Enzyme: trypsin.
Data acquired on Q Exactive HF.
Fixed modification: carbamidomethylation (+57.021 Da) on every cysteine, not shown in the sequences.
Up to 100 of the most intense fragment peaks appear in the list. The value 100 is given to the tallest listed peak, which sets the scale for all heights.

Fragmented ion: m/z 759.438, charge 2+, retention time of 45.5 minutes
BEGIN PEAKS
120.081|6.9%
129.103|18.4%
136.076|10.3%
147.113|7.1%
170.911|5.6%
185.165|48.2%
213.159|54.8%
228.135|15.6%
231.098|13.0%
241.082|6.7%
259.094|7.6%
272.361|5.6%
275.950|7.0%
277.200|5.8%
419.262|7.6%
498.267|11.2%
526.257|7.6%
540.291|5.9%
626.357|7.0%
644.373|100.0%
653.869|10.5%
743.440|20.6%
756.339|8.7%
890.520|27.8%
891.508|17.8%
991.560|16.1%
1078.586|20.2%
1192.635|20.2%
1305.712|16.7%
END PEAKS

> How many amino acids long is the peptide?
Residue count: 14.

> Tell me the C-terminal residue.
That is lysine (K).

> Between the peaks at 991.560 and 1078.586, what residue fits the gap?
For a gap of 87.026, the match is serine (S), with residue mass 87.032.

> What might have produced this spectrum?
LVLNSTFVPQSGKK
Match confidence: 0.99
Competing matches: nothing close

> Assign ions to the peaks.
644.37	y6+
213.16	b2+
185.17	a2+
890.52	y8+
743.44	y7+
1192.64	y11+
1078.59	y10+
129.10	y1-H2O+
1305.71	y12+
991.56	y9+
228.14	int LN
498.27	int PQSGK
419.26	y4+
147.11	y1+
626.36	y6-H2O+
120.08	imm F

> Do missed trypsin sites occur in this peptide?
No cut occurred after K13, so the count is 1.

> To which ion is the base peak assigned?
m/z 644.373 is assigned as y6+, that is, the last 6 residues (PQSGKK), charge 1+.

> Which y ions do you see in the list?
y1, y4, y6, y7, y8, y9, y10, y11 and y12.